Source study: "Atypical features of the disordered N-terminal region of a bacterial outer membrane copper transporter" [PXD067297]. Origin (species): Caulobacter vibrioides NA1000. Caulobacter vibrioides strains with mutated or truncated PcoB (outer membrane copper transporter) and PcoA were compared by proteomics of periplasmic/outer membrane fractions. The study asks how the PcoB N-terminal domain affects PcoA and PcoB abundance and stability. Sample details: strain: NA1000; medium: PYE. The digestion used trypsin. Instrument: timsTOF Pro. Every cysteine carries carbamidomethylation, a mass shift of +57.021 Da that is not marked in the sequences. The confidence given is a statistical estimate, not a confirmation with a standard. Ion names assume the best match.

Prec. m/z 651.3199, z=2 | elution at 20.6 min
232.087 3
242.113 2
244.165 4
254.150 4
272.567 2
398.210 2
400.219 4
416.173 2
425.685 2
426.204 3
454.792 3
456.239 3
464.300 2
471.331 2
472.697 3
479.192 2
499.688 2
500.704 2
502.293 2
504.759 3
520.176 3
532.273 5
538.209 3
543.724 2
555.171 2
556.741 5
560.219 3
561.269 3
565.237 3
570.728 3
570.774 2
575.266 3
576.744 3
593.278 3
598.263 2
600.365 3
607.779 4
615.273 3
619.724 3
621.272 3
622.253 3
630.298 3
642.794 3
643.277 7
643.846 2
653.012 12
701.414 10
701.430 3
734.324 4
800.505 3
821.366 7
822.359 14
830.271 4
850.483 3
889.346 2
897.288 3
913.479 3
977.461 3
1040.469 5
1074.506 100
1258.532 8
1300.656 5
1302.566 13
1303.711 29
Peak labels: y(4)+ at 532.273, y(6)+ at 734.324, y(7)+ at 821.366, y(9)+ at 977.461, y(10)+ at 1074.506, y(11)-NH3++ at 593.278, int(PGV) at 254.150
Suggested sequence: VQPGVSSDELDR
Estimated confidence: 65%
Precursor neutral mass: 1300.625 Da